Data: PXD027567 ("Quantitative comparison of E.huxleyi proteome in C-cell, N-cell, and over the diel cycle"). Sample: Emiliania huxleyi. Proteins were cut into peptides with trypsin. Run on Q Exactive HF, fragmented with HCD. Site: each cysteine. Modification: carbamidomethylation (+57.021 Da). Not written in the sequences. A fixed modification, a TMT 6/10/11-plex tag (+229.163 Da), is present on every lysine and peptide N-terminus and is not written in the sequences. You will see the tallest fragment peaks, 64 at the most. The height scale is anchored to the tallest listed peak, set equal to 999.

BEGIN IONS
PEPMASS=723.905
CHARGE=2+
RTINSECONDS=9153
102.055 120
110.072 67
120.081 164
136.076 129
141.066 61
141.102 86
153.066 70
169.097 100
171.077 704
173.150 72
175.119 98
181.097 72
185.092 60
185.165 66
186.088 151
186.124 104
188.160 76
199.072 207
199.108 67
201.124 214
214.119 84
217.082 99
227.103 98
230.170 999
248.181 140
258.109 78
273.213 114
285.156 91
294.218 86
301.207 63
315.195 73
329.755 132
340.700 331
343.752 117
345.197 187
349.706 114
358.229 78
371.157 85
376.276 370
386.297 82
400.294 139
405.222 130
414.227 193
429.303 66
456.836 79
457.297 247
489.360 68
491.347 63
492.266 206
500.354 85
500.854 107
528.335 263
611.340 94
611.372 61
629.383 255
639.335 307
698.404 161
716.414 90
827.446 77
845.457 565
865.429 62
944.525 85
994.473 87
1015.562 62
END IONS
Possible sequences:
1) AGVATSEVANVIS (99%)
Modifications: only the fixed ones | Calculated monoisotopic mass: 1445.7929 Da | Bond coverage: 9 of 12 | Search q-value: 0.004 | Protein: Uncharacterized protein (EHUX00137_LOCUS24962, A0A7S3SQC7) | Protein positions: 133-145 | Taxon: Emiliania huxleyi | Measured neutral mass: 1445.795 Da | Cleavage: one end was not made by the enzyme
Peak assignments: 102.06 is imm E, 201.12 is y2-H2O, 230.17 is intact tag, 273.21 is a1, 285.16 is int. VAN, 301.21 is b1, 358.23 is b2, 429.30 is a3, 457.30 is b3, 528.34 is b4, 611.37 is b5-H2O, 629.38 is b5, 698.40 is b6-H2O, 716.41 is b6, 827.45 is b7-H2O, 845.46 is b7, 944.53 is b8, 1015.56 is b9